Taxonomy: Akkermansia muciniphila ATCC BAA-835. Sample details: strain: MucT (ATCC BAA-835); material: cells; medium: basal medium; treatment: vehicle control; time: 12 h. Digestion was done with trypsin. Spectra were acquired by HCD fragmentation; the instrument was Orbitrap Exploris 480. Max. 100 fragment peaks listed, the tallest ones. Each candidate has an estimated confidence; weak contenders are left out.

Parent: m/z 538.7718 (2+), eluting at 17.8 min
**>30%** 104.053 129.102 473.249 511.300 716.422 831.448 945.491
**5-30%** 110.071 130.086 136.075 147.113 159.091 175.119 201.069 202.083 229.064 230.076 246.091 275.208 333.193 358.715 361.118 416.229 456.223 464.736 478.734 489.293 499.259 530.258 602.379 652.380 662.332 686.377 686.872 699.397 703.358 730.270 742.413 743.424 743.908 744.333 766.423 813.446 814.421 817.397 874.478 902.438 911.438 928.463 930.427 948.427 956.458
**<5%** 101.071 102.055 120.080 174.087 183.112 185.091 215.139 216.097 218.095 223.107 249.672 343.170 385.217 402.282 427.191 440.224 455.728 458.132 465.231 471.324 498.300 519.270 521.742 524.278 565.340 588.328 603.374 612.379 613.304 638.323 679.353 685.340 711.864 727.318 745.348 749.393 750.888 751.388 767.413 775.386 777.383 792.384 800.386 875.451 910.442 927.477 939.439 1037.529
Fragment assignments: 104.053 imm(M) | 129.102 y1-H2O | 130.086 y1-NH3 | 147.113 y1 | 159.091 imm(W) | 202.083 internal ND-CO | 218.095 a2 | 229.064 b2-NH3 | 230.076 internal ND | 246.091 b2 | 333.193 y2 | 358.715 y5 2+ | 361.118 b3 | 416.229 y6 2+ | 458.132 b4-NH3 | 464.736 y7-NH3 2+ | 473.249 y7 2+ | 489.293 y3 | 530.258 p-NH3 2+ | 602.379 y4 | 699.397 y5-NH3 | 716.422 y5 | 727.318 b6-NH3 | 813.446 y6-H2O | 814.421 y6-NH3 | 831.448 y6 | 927.477 y7-H2O | 928.463 y7-NH3 | 930.427 b7 | 945.491 y7
Assignment: MNDNLRWK (high, 99%)
PTMs: none
Molecular formula: C46H73N15O13S
Theoretical neutral mass: 1075.5233 Da
Backbone bonds with an ion: 7 of 7
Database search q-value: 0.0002
Precursor neutral mass: 1075.529 Da
Stretches of unproven order: none